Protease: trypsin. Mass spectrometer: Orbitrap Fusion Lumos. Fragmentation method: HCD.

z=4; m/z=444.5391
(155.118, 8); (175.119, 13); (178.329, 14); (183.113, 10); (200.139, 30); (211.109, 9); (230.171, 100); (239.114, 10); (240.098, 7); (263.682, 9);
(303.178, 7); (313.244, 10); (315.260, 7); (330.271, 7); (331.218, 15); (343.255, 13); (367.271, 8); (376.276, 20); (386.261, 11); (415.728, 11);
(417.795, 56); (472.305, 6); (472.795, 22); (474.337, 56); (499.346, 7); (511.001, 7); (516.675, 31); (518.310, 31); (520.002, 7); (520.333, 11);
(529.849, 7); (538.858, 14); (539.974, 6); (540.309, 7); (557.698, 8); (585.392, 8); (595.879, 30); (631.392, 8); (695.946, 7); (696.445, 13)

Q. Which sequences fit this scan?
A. {"NLK(+229.16)NEITK(+229.16)K(+229.16)": "99%"}

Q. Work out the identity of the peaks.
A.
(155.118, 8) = ?; (175.119, 13) = ?; (178.329, 14) = ?; (183.113, 10) = ?; (200.139, 30) = a2; (211.109, 9) = b2-NH3; (230.171, 100) = whole tag; (239.114, 10) = ?; (240.098, 7) = ?; (263.682, 9) = ?;
(303.178, 7) = ?; (313.244, 10) = ?; (315.260, 7) = ?; (330.271, 7) = ?; (331.218, 15) = ?; (343.255, 13) = ?; (367.271, 8) = y2++; (376.276, 20) = y1; (386.261, 11) = ?; (415.728, 11) = ?;
(417.795, 56) = y3++; (472.305, 6) = int K(+229.16)N; (472.795, 22) = ?; (474.337, 56) = y4++; (499.346, 7) = ?; (511.001, 7) = ?; (516.675, 31) = y7+++; (518.310, 31) = ?; (520.002, 7) = ?; (520.333, 11) = ?;
(529.849, 7) = y5-H2O++; (538.858, 14) = y5++; (539.974, 6) = ?; (540.309, 7) = ?; (557.698, 8) = ?; (585.392, 8) = b3; (595.879, 30) = y6++; (631.392, 8) = ?; (695.946, 7) = ?; (696.445, 13) = ?

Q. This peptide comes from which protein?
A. Coatomer subunit alpha (COPA, P53621), residues 439 to 447.

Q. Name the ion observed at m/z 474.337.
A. m/z: 474.337 | Ion: y4++ | Description: the last 4 residues (ITKK), charge 2+

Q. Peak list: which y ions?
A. y1, y2, y3, y4, y5, y6 and y7.